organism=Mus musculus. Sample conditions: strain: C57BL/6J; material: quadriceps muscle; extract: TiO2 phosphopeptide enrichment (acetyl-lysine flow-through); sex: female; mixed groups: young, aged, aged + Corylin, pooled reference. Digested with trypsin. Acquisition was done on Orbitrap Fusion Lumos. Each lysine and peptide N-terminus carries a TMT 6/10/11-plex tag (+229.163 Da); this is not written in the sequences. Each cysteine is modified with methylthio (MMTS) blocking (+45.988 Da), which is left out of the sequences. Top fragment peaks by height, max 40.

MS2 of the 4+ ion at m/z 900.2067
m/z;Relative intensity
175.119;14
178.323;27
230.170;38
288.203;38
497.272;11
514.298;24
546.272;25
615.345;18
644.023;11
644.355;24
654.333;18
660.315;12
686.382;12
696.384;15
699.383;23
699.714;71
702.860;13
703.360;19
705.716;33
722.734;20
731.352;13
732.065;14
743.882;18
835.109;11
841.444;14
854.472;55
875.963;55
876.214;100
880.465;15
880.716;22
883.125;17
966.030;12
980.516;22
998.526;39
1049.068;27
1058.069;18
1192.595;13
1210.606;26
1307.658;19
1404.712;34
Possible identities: {"NSDNAPEKGNKSPS[Phospho]PPPDGSPAATPEIR": "65%", "NSDNAPEKGNKS[Phospho]PSPPPDGSPAATPEIR": "35%"}
Too few site-determining ions to place the modification firmly.
Source protein: Bridging integrator 1 (Bin1, A0AAQ4VMS1) | Taxon: Mus musculus
Matched peaks (best match):
y(1): 175.119
cleaved tag: 230.170
y(2): 288.203
y(4)-NH3: 497.272
y(4): 514.298
b(3): 546.272
y(5): 615.345
b(12)^3+: 644.023
b(12)^3+ isotope: 644.355
y(13)^2+: 654.333
b(4): 660.315
y(6): 686.382
y(14)^2+: 702.860
a(5): 703.360
b(5): 731.352
y(8): 854.472
y(10)-H2O: 980.516
y(10): 998.526
y(12)-H2O: 1192.595
y(12): 1210.606
y(13): 1307.658
y(14): 1404.712